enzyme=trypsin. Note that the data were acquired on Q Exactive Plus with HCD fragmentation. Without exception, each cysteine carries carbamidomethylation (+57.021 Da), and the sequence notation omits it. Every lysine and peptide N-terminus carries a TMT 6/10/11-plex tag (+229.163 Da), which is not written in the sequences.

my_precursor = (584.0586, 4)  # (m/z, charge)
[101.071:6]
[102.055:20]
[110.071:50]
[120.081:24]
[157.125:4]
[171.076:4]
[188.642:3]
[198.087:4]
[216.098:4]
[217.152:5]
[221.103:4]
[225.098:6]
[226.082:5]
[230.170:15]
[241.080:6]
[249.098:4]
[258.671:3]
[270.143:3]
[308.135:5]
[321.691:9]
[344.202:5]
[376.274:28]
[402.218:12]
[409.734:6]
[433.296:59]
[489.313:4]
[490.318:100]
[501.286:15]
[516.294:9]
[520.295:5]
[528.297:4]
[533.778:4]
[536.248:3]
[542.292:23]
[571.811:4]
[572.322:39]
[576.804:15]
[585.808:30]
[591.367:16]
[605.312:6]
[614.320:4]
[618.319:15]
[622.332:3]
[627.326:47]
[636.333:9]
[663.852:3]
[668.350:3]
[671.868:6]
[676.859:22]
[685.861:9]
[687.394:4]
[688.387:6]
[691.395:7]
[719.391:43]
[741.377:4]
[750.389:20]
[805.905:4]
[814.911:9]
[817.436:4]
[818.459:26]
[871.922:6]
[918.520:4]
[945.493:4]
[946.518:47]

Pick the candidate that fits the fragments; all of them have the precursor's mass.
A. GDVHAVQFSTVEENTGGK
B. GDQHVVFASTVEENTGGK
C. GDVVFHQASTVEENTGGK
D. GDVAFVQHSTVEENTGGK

The answer is D, GDVAFVQHSTVEENTGGK. b and y ions matched to peaks: 15 for A, 14 for B, 15 for C and 19 for D.

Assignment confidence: 0.99
Labelled peaks:
101.07  imm. Q
102.06  imm. E
110.07  imm. H
120.08  imm. F
188.64  y1 2+
198.09  int(NT-H2O)
216.10  int(NT)
217.15  y2 2+
225.10  int(HS)
230.17  whole tag
344.20  y5-H2O 2+
376.27  y1
402.22  b2
433.30  y2
490.32  y3
501.29  b3
533.78  b8-NH3 2+
542.29  b8 2+
572.32  b4
576.80  b9-H2O 2+
585.81  b9 2+
591.37  y4
627.33  b10-H2O 2+
636.33  b10 2+
676.86  b11-H2O 2+
685.86  b11 2+
687.39  y5-H2O
688.39  y5-NH3
691.40  a5
719.39  b5
741.38  b12-H2O 2+
750.39  b12 2+
805.91  b13-H2O 2+
814.91  b13 2+
818.46  b6
871.92  b14 2+
918.52  a7
946.52  b7